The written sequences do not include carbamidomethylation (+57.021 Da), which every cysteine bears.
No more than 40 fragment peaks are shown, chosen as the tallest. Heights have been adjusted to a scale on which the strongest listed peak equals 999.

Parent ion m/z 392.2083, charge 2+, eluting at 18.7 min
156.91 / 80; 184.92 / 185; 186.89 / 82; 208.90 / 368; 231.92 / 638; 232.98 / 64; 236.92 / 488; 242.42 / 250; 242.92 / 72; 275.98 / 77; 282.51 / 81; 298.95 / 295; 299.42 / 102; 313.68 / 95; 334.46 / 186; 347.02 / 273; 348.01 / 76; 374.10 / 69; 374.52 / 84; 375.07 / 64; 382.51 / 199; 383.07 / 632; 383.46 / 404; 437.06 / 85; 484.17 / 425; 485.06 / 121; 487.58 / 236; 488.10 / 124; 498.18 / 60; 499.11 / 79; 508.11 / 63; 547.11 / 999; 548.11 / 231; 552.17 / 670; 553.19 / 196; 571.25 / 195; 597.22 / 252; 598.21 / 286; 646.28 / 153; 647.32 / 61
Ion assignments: 156.91: y1-H2O+; 208.90: a2+; 231.92: y2+; 236.92: b2+; 347.02: y3+; 383.07: parent-H2O++; 437.06: b4+; 547.11: y5+; 548.11: y5+ iso1; 552.17: b5+; 553.19: b5+ iso1; 646.28: y6+; 647.32: y6+ iso1
Possible sequences:
  HVSLDGR (confidence 90%)
Explained intensity: 54%
Neutral mass: 782.402 Da
Residues the ladder does not order: S3-L4, G6-R7

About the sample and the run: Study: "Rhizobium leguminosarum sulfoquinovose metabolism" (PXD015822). Source organism: Rhizobium cf. leguminosarum. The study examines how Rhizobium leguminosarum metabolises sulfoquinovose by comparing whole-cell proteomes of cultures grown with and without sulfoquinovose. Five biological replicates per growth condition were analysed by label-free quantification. Conditions of this sample: material: whole cell lysate; treatment: sulfoquinovose. Digestion protease: trypsin. Mass spectrometer LTQ Orbitrap Elite, fragmentation CID. Expect fragment mass errors of up to 0.5 m/z.